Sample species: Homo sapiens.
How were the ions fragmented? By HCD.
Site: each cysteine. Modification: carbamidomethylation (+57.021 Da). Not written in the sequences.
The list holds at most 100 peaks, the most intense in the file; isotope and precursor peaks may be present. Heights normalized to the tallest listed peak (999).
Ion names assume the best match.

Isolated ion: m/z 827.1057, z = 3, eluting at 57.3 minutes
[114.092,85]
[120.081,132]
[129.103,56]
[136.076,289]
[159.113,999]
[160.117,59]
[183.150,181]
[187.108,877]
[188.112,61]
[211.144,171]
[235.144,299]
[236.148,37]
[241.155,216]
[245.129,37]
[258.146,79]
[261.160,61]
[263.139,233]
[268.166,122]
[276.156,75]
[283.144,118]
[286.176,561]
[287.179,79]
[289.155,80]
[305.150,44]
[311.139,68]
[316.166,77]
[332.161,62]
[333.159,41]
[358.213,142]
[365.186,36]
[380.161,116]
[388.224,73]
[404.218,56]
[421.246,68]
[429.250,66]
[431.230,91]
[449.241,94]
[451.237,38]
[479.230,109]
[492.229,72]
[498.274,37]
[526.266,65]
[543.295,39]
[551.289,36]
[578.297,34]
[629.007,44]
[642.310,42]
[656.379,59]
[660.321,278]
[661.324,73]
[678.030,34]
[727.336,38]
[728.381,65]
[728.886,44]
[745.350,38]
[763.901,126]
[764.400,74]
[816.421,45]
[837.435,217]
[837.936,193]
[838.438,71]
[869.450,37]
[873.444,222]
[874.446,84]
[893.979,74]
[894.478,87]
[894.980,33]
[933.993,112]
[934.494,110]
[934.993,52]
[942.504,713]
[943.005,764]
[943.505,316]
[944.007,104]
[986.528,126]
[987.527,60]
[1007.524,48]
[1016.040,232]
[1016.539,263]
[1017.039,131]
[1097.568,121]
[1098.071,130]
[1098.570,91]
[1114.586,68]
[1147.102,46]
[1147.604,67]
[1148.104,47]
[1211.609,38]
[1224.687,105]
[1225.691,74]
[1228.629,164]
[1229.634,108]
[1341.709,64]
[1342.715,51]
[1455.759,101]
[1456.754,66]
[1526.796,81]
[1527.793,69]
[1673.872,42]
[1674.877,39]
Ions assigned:
y2 276.156
y4 492.229
y6 660.321
y7 816.421
y8 873.444
y9 986.528
y10 1114.586
y11 1228.629
y12 1341.709
y13 1455.759
y13^2 728.381
y14 1526.796
y14^2 763.901
y15 1673.872
y15^2 837.435
y16^2 893.979
y17^2 942.504
y18^2 1016.040
y19^2 1097.568
y20^2 1147.102
b2 187.108
b3 286.176
b4 449.241
y1-H2O 129.103
y2-H2O 258.146
y6-H2O 642.310
y11-NH3 1211.609
y17-NH3^2 933.993
y18-NH3^2 1007.524
b3-H2O 268.166
b4-H2O 431.230
b5-H2O 578.297
a2 159.113
a4 421.246
internal-PL-CO 183.150
internal-PL 211.144
internal-VY-CO 235.144
internal-FP 245.129
internal-LF 261.160
internal-VY 263.139
internal-YF-CO 283.144
internal-YF 311.139
internal-FAN 333.159
internal-FPL 358.213
internal-PLFA 429.250
internal-PLFAN 543.295
internal-PLFANL 656.379
F immonium 120.081
Y immonium 136.076
a2 isotope 160.117
b2 isotope 188.112
internal-VY-CO isotope 236.148
b3 isotope 287.179
y6 isotope 661.324
y13^2 isotope 728.886
y14^2 isotope 764.400
y15^2 isotope 837.936
y15^2 2nd isotope 838.438
y8 isotope 874.446
y16^2 isotope 894.478
y16^2 2nd isotope 894.980
y17-NH3^2 isotope 934.494
y17-NH3^2 2nd isotope 934.993
y17^2 isotope 943.005
y17^2 2nd isotope 943.505
y17^2 3rd isotope 944.007
y9 isotope 987.527
y18^2 isotope 1016.539
y18^2 2nd isotope 1017.039
y19^2 isotope 1098.071
y19^2 2nd isotope 1098.570
y20^2 isotope 1147.604
y20^2 2nd isotope 1148.104
y11 isotope 1229.634
y12 isotope 1342.715
y13 isotope 1456.754
y14 isotope 1527.793
y15 isotope 1674.877
Sequences that fit:
* SVVYFPLFANLNQLGRPASEEK: 0.99
Mass error: +1.8 ppm
Bond coverage: 17 of 21
Order not fixed by the main ion series: S1-V2, P17-A18, S19-E20, E21-K22